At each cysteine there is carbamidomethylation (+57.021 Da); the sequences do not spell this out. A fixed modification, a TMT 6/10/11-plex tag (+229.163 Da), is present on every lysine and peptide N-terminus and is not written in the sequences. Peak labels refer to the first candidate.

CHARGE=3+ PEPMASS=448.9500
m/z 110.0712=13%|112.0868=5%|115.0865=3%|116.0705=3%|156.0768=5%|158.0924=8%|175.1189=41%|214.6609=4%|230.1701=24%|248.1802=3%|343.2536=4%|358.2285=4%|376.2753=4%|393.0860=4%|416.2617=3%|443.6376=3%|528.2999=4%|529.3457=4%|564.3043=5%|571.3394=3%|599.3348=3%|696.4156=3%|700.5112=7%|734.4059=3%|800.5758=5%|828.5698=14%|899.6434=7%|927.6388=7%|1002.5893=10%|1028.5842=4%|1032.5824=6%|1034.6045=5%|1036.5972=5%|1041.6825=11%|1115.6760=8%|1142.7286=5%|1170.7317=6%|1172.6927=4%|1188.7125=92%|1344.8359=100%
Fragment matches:
175.1189: y1 +R
1002.5893: y6
343.2536: b1 +I
700.5112: b2 +K
828.5698: b3 +Q
927.6388: b4 +V
1041.6825: b5 +N
1170.7317: b6 +E
158.0924: y1-NH3
800.5758: a3
899.6434: a4
1142.7286: a6
1344.8359: p
112.0868: immonium R-NH3
230.1701: intact tag
Candidate: IKQVNER (good, 95%)
PTMs: only the fixed ones
Formula: C53[13C]8H107N15[15N]2O16
Precursor mass error: -0.7 ppm
Cleavages seen: 6 of 6
From protein: Oxysterol-binding protein 1 (OSBP, P22059)
Neutral mass: 1343.828 Da

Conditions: In terms of species, the sample is from Homo sapiens. The sample: material: esophageal biopsy; multiplexed: Barrett's esophagus, paired adjacent normal and non-Barrett's control biopsies. Protein cleavage by trypsin. Acquisition was done on Q Exactive HF-X. These are deconvoluted peaks, so an ion of higher charge, the precursor included, can appear at its 1+ m/z.